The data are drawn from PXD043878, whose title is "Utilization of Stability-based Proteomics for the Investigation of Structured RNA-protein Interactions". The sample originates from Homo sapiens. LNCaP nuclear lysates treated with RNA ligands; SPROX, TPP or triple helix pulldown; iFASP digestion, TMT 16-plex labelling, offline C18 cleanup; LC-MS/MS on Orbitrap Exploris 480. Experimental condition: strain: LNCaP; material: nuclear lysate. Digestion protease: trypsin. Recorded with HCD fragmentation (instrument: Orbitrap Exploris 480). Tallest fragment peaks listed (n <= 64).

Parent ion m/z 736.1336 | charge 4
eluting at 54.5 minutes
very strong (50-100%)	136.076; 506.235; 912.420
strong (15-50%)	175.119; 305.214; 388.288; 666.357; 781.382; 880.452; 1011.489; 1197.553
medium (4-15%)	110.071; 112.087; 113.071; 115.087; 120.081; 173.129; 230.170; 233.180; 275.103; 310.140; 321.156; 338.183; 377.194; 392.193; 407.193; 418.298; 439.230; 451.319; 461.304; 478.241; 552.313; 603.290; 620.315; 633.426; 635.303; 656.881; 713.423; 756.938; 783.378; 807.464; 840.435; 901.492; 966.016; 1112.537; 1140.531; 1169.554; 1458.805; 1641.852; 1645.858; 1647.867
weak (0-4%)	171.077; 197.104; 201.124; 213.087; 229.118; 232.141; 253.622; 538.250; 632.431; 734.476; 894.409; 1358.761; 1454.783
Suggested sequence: [Acetyl]-SYGRPPPDVEGMTSLK[TMTpro]VDNLTYR
Match confidence: 99%
Other candidates: none close
PTMs: acetylation on the N-terminus and a TMTpro tag on K16 | Elemental formula: C123[13C]7H206N32[15N]2O41S | Precursor error: +2.6 ppm | Intensity explained: 78% | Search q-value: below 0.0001 | Protein match: Serine/arginine-rich splicing factor 2 (SRSF2, Q01130) | Protein positions: 2-24 | Species: Homo sapiens | Order not shown by the fragments: S1-R4, P6-D8
Peak identities: 112.09: imm. R-NH3 | 136.08: imm. Y | 173.13: internal-SL-CO | 175.12: y1 | 201.12: internal-SL | 213.09: internal-PD | 229.12: internal-VE | 253.62: b4++ | 275.10: b2-H2O | 305.21: whole tag | 310.14: internal-PPD | 321.16: y2-NH3 | 338.18: y2 | 377.19: internal-YGR | 407.19: internal-PPPD | 439.23: y3 | 478.24: a4 | 506.24: b4 | 538.25: internal-PPDVE | 552.31: y4 | 603.29: b5 | 633.43: internal-SLK[TMTpro] | 635.30: internal-PPPDVE | 656.88: y8++ | 666.36: y5 | 713.42: y9++ | 734.48: internal-TSLK[TMTpro] | 756.94: y10++ | 781.38: y6 | 807.46: y11++ | 880.45: y7 | 894.41: b8-H2O | 901.49: y13++ | 912.42: b8 | 966.02: y14++ | 1011.49: b9 | 1112.54: a10 | 1140.53: b10 | 1169.55: a11 | 1197.55: b11